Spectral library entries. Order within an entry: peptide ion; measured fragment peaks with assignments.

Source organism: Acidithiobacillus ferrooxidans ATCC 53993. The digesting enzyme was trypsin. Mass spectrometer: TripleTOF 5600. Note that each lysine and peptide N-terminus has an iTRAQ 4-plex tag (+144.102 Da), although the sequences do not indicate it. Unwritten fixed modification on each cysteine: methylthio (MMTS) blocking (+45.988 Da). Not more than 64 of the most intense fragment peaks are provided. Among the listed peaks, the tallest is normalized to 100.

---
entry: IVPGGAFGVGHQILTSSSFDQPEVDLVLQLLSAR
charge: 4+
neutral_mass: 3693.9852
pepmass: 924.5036
x: [110.071,120.080,145.110,175.118,199.107,227.101,229.123,230.198,242.149,258.193,316.161,323.144,326.167,328.187,333.188,355.235,357.258,436.230,441.192,446.270,487.227,526.287,554.273,559.349,586.294,626.304,639.384,643.316,653.350,687.405,752.386,780.370,786.459,787.451,797.399,800.488,843.483,899.555,908.436,942.548,993.524,999.567,1012.645,1021.511,1120.581,1127.669,1134.600,1135.692,1136.620,1153.644,1217.641,1226.731,1235.641,1264.688,1337.758,1355.792,1377.767,1452.826,1460.717,1478.724,1490.837,1758.837,1834.954,2115.080]
height: [11,28,27,11,16,44,11,21,23,51,14,16,14,18,27,19,63,10,58,20,12,13,19,30,15,11,22,11,11,51,16,26,15,11,19,100,21,66,48,18,10,23,61,34,10,77,25,20,14,14,13,55,16,53,10,30,36,95,11,9,23,19,10,12]
label: ["Imm-H","Imm-F",null,"y1","int PE-CO","int PE","y2-NH3","a1","int QI","b1","y3-NH3","int GHQ","int PEV","int VDL","y3",null,"b2","int GHQI","int PEVD","y4","int PGGAFG",null,null,"y5",null,null,"b6",null,"int PEVDLV","y6",null,null,"b7","b15-H2O²⁺",null,"y7","b8","y8",null,"b9",null,"b10","y9",null,null,"y10",null,null,"b11",null,null,"y11",null,"b12","y12-H2O","y12","b13","y13",null,null,"b14",null,"b18-H2O","b20"]
Confidence: very strong, 99%

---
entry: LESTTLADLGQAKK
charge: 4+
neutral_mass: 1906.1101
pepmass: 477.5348
x: [101.081,141.066,145.111,201.123,228.182,229.117,230.201,246.197,258.193,291.214,300.160,301.204,359.243,362.254,373.245,387.235,419.311,430.277,446.275,456.255,458.291,466.808,467.300,472.306,473.283,474.264,490.338,501.313,513.280,527.296,529.308,531.290,539.292,547.318,557.305,563.408,575.317,601.375,612.351,614.327,632.340,634.441,634.452,640.338,640.345,648.369,658.348,658.352,660.403,675.425,745.464,757.429,762.496,771.475,788.510,801.558,809.370,819.526,819.530,903.542,932.599,974.579,1047.640,1118.674]
height: [9,11,71,30,15,10,34,11,47,100,14,23,15,20,19,69,34,11,18,49,11,52,11,10,12,55,26,12,15,11,25,17,48,28,86,35,33,21,11,35,25,39,15,77,10,11,10,89,11,88,17,10,11,21,41,12,15,82,53,23,10,27,39,33]
label: [null,null,null,"int DL-CO",null,"int DL","a1",null,"b1","y1",null,null,"a2",null,"y4-NH3²⁺","b2",null,null,"a3","b3-H2O","y6-NH3²⁺","y6²⁺",null,null,"p-NH3⁴⁺","b3",null,null,null,null,null,null,null,"a4","b4-H2O","y2","b4",null,null,null,null,null,"y3",null,null,null,null,"b5-H2O",null,null,null,null,"y4",null,null,null,null,null,"y5",null,"y6",null,"y7","y8"]
Confidence: very strong, 99%

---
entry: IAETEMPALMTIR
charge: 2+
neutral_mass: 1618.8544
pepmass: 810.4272
x: [145.110,169.100,175.120,230.202,258.193,282.181,288.201,291.216,300.146,329.232,372.220,386.187,389.253,413.212,430.274,431.204,458.270,486.240,489.305,496.254,512.252,514.272,515.311,520.282,541.306,544.253,559.318,562.216,609.331,616.349,627.337,633.361,642.344,644.334,660.365,670.340,688.359,704.403,740.416,757.433,766.435,784.421,801.458,819.397,825.478,843.393,888.467,915.487,932.498,987.489,1061.536,1100.551,1118.588,1144.567,1162.599,1273.599,1291.634,1318.659,1344.659,1362.673,1431.749,1457.745,1475.754,1619.850]
height: [23,5,7,10,18,8,4,5,4,11,5,3,4,5,6,5,28,4,5,6,4,5,6,6,10,3,10,3,4,4,3,5,4,5,7,7,36,4,3,4,3,8,52,18,5,3,3,4,38,8,27,5,5,5,50,8,32,6,8,100,6,9,73,60]
label: ["cleaved tag",null,"y1","a1","b1","int PAL","y2",null,null,"b2","y3-NH3",null,"y3",null,"a3",null,"b3",null,null,null,null,null,null,"y4","b4-H2O",null,"b4",null,null,"y5-NH3",null,"y5",null,null,"a5","b5-H2O","b5","y6",null,null,null,"y7-NH3","y7","b6",null,null,null,"y8-NH3","y8","b8","y9","b9",null,"y10-H2O","y10","y11-H2O","y11",null,"y12-H2O","y12",null,null,null,"p"]
Confidence: very strong, 99%

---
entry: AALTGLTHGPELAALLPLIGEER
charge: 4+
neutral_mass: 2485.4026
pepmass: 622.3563
x: [110.071,145.107,175.120,183.148,187.077,199.138,211.143,216.145,227.102,244.137,272.163,284.120,287.183,291.217,304.163,340.187,372.273,381.244,398.217,400.269,421.182,429.202,440.235,455.244,473.223,483.304,490.232,501.312,506.263,510.298,514.317,532.292,540.311,556.332,558.327,586.285,603.306,639.362,643.414,671.417,716.381,728.438,754.444,772.466,794.411,796.415,813.443,881.544,909.526,926.506,948.511,966.520,966.540,977.519,1048.542,1147.630,1164.641,1189.686,1192.642,1232.641,1305.701,1358.751,1376.753,1447.805]
height: [21,7,12,18,5,5,13,7,13,5,5,6,22,6,17,7,9,6,7,20,8,6,8,12,14,7,24,9,7,6,5,7,12,6,24,6,39,15,10,25,25,9,21,25,5,8,100,5,8,6,6,7,22,5,10,5,21,6,40,7,31,5,37,18]
label: ["Imm-H",null,"y1","int LP-CO",null,null,"int LP","b1","int PE",null,null,null,"b2",null,"y2","int PEL","a3",null,"y7-H2O²⁺","b3","int HGPE",null,null,null,null,"b4-H2O","y4","b4",null,null,null,null,null,null,"b5","y5-NH3","y5",null,null,"b6","y6",null,"b7-H2O","b7",null,"y7-NH3","y7",null,"b8",null,null,null,"b9",null,null,"b22-H2O²⁺","y11-NH3",null,"b11",null,null,"b13-H2O","b13","b14"]
Confidence: very strong, 99%

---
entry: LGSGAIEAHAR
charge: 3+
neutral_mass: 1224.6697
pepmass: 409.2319
x: [101.084,102.057,110.070,145.111,169.064,175.120,196.170,209.099,244.152,246.174,269.997,291.219,292.161,298.134,303.182,315.190,331.150,337.956,343.178,383.217,384.229,390.282,397.178,413.258,414.202,415.275,431.244,441.263,453.225,454.255,459.269,502.313,520.329,530.307,540.299,583.304,586.412,615.387,656.389,685.474,696.388,747.501,772.420,784.515,928.619,1057.591]
height: [2,3,3,4,3,3,100,3,3,5,2,6,4,2,3,2,2,2,2,2,3,4,2,2,2,5,2,4,4,4,8,5,2,8,1,3,2,1,2,1,2,2,1,2,7,1]
label: [null,null,"Imm-H","cleaved tag",null,"y1",null,null,null,null,null,null,null,null,null,null,null,null,null,"y3","b3-H2O",null,null,null,null,null,null,"b4-H2O",null,"y4","b4","a5",null,"b5",null,"y5",null,null,null,null,"y6",null,"b7",null,null,null]
Confidence: very strong, 99%